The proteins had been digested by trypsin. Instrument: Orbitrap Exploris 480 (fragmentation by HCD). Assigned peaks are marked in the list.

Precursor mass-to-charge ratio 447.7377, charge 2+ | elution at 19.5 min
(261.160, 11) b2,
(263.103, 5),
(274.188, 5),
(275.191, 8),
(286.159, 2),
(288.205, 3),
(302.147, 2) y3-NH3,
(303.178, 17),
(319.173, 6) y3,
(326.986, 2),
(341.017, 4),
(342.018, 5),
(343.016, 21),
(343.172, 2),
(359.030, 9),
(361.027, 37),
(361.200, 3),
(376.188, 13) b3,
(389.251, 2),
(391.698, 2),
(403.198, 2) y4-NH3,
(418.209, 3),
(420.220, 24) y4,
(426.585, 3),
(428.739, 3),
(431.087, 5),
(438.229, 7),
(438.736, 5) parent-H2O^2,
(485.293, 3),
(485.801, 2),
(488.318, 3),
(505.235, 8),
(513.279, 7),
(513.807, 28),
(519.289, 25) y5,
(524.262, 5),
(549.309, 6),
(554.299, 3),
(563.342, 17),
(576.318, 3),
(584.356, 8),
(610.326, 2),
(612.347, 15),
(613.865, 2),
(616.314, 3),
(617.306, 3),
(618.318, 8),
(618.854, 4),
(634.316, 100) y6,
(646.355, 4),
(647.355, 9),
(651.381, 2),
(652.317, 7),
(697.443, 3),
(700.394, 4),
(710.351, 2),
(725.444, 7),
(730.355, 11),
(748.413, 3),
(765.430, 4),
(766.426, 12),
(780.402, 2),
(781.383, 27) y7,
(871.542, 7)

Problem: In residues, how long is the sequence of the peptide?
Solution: The peptide is 8 residues long.

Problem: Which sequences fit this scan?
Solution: LFDVTSGR
P(correct): 99%
Likely co-fragmented peptide: RGEIGVILSDQR (3+), giving y2 at 303.178 | b3 at 343.172 | y4 at 505.235 | b5 at 513.279 | b6 at 612.347 | y5 at 618.318